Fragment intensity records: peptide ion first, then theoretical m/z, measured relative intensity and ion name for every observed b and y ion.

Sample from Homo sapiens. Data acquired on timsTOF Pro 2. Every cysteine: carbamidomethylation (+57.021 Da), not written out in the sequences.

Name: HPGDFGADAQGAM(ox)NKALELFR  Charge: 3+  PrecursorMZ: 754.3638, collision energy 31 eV
322.187 379 y2 / 407.167 442 b4 / 434.683 957 b9++ / 435.271 137 y3 / 527.223 484 b11++ / 554.236 610 b5 / 562.741 894 b12++ / 564.314 494 y4 /
569.308 873 y9++ / 604.826 778 y10++ / 611.257 105 b6 / 677.398 242 y5 / 682.294 894 b7 / 748.435 641 y6 / 792.847 999 b16++ / 797.321 579 b8 /
849.389 431 b17++ / 868.358 305 b9 / 913.910 558 b18++ / 996.417 410 b10 / 1053.438 442 b11 / 1124.476 231 b12 / 1137.609 105 y9 / 1265.667 337 y11

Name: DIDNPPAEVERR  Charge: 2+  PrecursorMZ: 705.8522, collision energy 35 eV
331.220 999 y2 / 344.145 348 b3 / 458.188 893 b4 / 460.263 772 y3 / 555.241 348 b5 / 652.294 469 b6 / 759.411 469 y6 / 852.373 454 b8 /
856.464 772 y7 / 951.442 394 b9 / 953.516 590 y8 / 1080.484 908 b10

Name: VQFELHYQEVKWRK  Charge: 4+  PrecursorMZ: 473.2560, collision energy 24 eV
358.732 467 y5++ / 423.253 790 y6++ / 487.283 177 y7++ / 489.293 435 y3 / 568.814 660 y8++ / 617.388 886 y4 / 637.344 234 y9++ / 693.886 612 y10++ /
716.457 653 y5 / 758.407 999 y11++ / 831.941 758 y12++ / 845.499 322 y6 / 973.558 403 y7 / 1136.621 226 y8

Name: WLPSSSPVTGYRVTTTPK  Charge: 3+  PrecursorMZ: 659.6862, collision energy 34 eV
244.166 366 y2 / 300.171 316 b2 / 345.213 193 y3 / 397.223 150 b3 / 446.261 428 y4 / 611.843 170 y11++ / 660.370 718 y12++ / 703.886 174 y13++ /
715.875 266 b13++ / 747.402 320 y14++ / 790.918 390 y15++ / 839.444 999 y16++ / 895.986 459 y17++ / 965.541 42 y8 / 1022.563 112 y9 / 1123.611 474 y10 /
1222.679 158 y11 / 1319.732 100 y12 / 1406.764 281 y13 / 1580.828 185 y15

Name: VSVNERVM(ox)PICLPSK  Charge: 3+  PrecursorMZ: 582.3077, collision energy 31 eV
331.198 633 y3 / 343.185 464 b6++ / 400.219 535 b4 / 407.728 196 y7++ / 444.282 490 y4 / 466.237 473 b8++ / 530.780 999 y9++ / 571.305 196 b10++ /
604.312 526 y5 / 608.831 526 y10++ / 673.352 731 y11++ / 685.363 455 b6 / 717.396 357 y6 / 730.373 731 y12++ / 756.389 187 b13++ / 779.908 437 y13++ /
784.431 196 b7 / 814.449 758 y7 / 823.424 437 y14++ / 931.467 232 b8 / 961.485 384 y8 / 1028.519 268 b9

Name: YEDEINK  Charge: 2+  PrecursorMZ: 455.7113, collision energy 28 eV
261.156 226 y2 / 293.113 57 b2 / 374.240 193 y3 / 408.140 93 b3 / 503.282 144 y4 / 537.183 76 b4 / 618.309 999 y5 / 650.267 16 b5 /
747.352 807 y6 / 764.310 16 b6

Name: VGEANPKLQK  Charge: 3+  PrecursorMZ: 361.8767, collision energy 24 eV
364.227 548 y6++ / 388.255 451 y3 / 399.745 999 y7++ / 471.220 725 b5 / 492.777 511 y9++ / 516.350 237 y4 / 613.403 851 y5 / 727.446 259 y6 /
798.483 385 y7 / 809.452 377 b8

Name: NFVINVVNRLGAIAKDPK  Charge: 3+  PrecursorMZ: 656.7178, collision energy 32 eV
244.166 191 y2 / 262.119 196 b2 / 359.193 367 y3 / 361.187 130 b3 / 474.271 181 b4 / 487.287 221 y4 / 534.830 422 y10++ / 558.325 467 y5 /
591.851 176 y11++ / 641.385 271 y12++ / 671.409 482 y6 / 687.382 346 b6 / 690.920 125 y13++ / 747.941 557 y14++ / 799.467 331 y8 / 804.483 633 y15++ /
805.480 442 b15++ / 854.017 999 y16++ / 862.994 281 b16++ / 927.552 271 y17++ / 1226.700 60 b11 / 1281.764 346 y12

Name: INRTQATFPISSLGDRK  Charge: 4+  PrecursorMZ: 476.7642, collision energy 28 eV
303.214 335 y2 / 384.235 202 b3 / 418.241 150 y3 / 438.251 274 y8++ / 466.751 171 b8++ / 475.262 551 y4 / 485.283 185 b4 / 486.777 298 y9++ /
515.277 168 b9++ / 560.311 219 y10++ / 588.346 715 y5 / 610.835 185 y11++ / 613.342 113 b5 / 646.354 147 y12++ / 658.852 246 b12++ / 675.378 622 y6 /
684.379 322 b6 / 762.410 999 y7 / 785.426 318 b7 / 875.495 438 y8 / 932.495 164 b8 / 972.547 34 y9 / 1029.548 212 b9 / 1220.663 89 y11